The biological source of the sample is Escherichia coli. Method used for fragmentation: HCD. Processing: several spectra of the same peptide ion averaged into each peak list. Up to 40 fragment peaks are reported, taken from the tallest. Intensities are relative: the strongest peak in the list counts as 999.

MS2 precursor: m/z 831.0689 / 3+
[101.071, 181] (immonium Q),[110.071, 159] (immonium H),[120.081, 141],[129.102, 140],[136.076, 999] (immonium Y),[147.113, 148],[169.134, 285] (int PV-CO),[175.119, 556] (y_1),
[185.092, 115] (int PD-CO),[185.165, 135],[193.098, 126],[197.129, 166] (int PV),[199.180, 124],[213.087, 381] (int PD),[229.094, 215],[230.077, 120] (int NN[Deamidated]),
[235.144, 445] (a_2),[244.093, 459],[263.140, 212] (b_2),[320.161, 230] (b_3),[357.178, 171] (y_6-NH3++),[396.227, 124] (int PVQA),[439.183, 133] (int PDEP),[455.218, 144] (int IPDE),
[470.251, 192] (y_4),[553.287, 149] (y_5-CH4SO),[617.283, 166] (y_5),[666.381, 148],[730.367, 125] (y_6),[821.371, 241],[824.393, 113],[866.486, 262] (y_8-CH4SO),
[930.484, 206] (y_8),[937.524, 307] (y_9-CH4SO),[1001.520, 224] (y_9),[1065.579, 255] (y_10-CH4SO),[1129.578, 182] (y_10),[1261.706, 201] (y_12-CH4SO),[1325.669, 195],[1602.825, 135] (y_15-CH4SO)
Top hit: VYGYNN[Deamidated]IPDEPVQASLIM[Oxidation]GTHR
ID confidence: 50%
Competing matches: VYGYN[Deamidated]NIPDEPVQASLIM[Oxidation]GTHR (40%)